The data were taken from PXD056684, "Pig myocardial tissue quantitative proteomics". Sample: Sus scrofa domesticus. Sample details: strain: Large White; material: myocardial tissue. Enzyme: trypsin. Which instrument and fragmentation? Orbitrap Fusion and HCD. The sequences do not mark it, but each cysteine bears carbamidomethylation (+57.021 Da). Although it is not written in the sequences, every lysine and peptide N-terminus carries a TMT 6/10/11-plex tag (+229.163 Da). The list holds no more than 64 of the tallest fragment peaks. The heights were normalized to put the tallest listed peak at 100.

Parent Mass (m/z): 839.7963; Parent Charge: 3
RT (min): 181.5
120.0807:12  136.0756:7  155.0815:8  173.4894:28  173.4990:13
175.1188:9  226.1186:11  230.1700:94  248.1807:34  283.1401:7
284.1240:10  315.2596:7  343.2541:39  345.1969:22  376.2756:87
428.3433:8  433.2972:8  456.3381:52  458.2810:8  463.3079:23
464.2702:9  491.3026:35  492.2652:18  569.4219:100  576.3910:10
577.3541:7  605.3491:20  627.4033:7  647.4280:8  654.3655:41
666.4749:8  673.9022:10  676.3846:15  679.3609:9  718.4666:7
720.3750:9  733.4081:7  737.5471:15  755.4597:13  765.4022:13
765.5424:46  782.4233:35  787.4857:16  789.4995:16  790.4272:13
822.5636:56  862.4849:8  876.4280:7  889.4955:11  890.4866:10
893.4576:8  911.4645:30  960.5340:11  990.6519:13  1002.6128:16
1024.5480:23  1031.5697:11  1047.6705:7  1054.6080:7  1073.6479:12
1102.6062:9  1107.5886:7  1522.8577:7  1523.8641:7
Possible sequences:
* LILPVGPAGGNQM[Oxidation]LEQYDK [almost certain, 99%]
Molecular formula: C107[13C]8H187N25[15N]2O33S
Theoretical neutral mass: 2516.3714 Da
Matched intensity: 61%
Cleavages seen: 14 of 18
Species: Sus scrofa
Measured neutral mass: 2516.367 Da
What each peak is: 376.2756 = y1+ +K; 491.3026 = y2+ +D; 654.3655 = y3+ +Y; 782.4233 = y4+ +Q; 911.4645 = y5+ +E; 1024.5480 = y6+ +L; 343.2541 = b1+ +L; 456.3381 = b2+ +I; 569.4219 = b3+ +L; 666.4749 = b4+ +P; 765.5424 = b5+ +V; 822.5636 = b6+ +G; 990.6519 = b8+ +PA; 1047.6705 = b9+ +G; 765.4022 = y4-NH3+; 893.4576 = y5-H2O+; 1107.5886 = y7-CH4SO+; 315.2596 = a1+; 428.3433 = a2+; 737.5471 = a5+; 155.0815 = internal GP; 226.1186 = internal GPA; 283.1401 = internal GPAG; 136.0756 = Imm-Y; 230.1700 = whole tag
Likely co-fragmented peptide: DFLAGGVAAAISK [z=2] - 463.3079 = y2+; 492.2652 = b2+; 576.3910 = y3+; 605.3491 = b3+; 647.4280 = y4+; 676.3846 = b4+; 718.4666 = y5+; 733.4081 = b5+; 789.4995 = y6+; 790.4272 = b6+; 889.4955 = b7+; 960.5340 = b8+; 1002.6128 = y9+; 1031.5697 = b9+; 1073.6479 = y10+; 1102.6062 = b10+